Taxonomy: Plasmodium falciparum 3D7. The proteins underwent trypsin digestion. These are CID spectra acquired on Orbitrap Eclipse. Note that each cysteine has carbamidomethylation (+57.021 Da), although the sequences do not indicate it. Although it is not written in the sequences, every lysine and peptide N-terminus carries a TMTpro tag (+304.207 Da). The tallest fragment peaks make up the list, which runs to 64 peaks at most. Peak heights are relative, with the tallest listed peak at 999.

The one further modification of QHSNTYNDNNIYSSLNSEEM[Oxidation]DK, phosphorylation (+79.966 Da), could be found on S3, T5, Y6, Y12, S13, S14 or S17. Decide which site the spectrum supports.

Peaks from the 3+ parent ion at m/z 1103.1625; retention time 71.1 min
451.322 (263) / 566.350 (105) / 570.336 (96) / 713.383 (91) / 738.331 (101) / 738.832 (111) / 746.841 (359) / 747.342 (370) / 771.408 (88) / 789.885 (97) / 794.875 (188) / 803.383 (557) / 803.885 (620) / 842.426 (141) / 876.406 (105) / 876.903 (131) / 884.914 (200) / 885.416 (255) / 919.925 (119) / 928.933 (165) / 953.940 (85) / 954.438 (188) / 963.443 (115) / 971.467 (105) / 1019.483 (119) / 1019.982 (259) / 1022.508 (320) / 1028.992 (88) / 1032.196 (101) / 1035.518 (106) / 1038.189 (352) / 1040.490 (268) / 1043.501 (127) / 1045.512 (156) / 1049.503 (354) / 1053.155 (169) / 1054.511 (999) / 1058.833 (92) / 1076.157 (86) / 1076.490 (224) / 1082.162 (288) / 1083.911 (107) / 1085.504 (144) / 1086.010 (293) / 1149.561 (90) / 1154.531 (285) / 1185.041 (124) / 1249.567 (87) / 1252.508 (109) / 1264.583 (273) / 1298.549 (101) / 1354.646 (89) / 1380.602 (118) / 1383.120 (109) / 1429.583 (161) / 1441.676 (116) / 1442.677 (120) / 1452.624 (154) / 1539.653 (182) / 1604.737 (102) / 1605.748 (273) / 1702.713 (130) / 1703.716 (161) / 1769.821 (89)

S17 is the modified position, so the peptide reads QHSNTYNDNNIYSSLNS[Phospho]EEM[Oxidation]DK. On the basis of b16++ at 1085.504 and y7 at 1252.508, the site that fits is S17, not S14. For b16++ at 1085.504, y7 at 1252.508 and y9 at 1452.624, S17 gives a match and placement on S13 gives none. b12++ at 884.914, y9 at 1452.624 and y10 at 1539.653 can be matched with the modification on S17, but not with it on Y12.

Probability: 95%
What each peak is:
* 451.322 = y1
* 566.350 = y2
* 570.336 = b2
* 713.383 = y3
* 738.331 = b10-NH3++
* 738.832 = b10-NH3++ 13C
* 746.841 = b10++
* 747.342 = b10++ 13C
* 771.408 = b4
* 794.875 = b11-NH3++
* 803.383 = b11++
* 803.885 = b11++ 13C
* 842.426 = y4
* 876.406 = b12-NH3++
* 876.903 = b12-NH3++ 13C
* 884.914 = b12++
* 885.416 = b12++ 13C
* 919.925 = b13-NH3++
* 954.438 = y5-NH3
* 971.467 = y5
* 1019.483 = b15-H2O++
* 1019.982 = b15-NH3++
* 1035.518 = b6
* 1040.490 = y6-H3PO4
* 1085.504 = b16++
* 1086.010 = b16++ 13C
* 1149.561 = b7
* 1154.531 = y7-H3PO4
* 1252.508 = y7
* 1264.583 = b8
* 1354.646 = y9-H3PO4
* 1429.583 = y21-NH3++
* 1441.676 = y10-H3PO4
* 1442.677 = y10-H3PO4 13C
* 1452.624 = y9
* 1539.653 = y10
* 1604.737 = y11-H3PO4
* 1605.748 = b11
* 1702.713 = y11
* 1703.716 = y11 13C